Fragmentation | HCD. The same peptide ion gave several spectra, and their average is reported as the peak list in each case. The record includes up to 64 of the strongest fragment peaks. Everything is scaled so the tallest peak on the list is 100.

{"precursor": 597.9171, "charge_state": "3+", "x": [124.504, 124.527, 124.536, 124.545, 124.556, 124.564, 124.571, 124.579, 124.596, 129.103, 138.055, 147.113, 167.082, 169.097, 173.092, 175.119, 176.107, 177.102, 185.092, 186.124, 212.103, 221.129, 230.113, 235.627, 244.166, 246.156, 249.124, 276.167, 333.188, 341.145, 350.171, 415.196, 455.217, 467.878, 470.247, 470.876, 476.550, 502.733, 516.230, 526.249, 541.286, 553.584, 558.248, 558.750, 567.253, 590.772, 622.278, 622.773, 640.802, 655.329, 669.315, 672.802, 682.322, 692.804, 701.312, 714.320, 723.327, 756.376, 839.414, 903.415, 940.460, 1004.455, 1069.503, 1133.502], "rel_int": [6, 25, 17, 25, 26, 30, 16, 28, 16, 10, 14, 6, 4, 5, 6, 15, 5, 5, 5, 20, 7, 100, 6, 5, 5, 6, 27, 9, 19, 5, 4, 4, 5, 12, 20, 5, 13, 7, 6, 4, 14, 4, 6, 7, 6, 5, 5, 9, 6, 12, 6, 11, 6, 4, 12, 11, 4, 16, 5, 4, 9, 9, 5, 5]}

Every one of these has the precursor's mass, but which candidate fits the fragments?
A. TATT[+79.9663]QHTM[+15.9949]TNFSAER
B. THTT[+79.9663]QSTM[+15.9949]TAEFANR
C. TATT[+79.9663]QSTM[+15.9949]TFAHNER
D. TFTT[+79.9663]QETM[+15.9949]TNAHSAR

TFTT[+79.9663]QETM[+15.9949]TNAHSAR, option D. In terms of matched b and y ions, the counts are 4 for A, 1 for B, 3 for C and 15 for D.

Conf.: 90%
Next best: TFT[+79.9663]TQETM[+15.9949]TNAHSAR (prob. 10%)
Identified fragments, assuming the first:
y1 175.119
y2 246.156
y3 333.188
y4 470.247
y4(2+) 235.627
y5 541.286
y6 655.329
y7 756.376
y8 903.415
y9 1004.455
y9(2+) 502.733
y10 1133.502
y10(2+) 567.253
b2 249.124
b3 350.171
y8-64 839.414
y9-64 940.460
y10-64 1069.503
y10-18(2+) 558.248
y11-18(2+) 622.278
y11-17(2+) 622.773
y12-98(2+) 672.802
y13-98(2+) 723.327
a2 221.129
y10-18(2+) 13C 558.750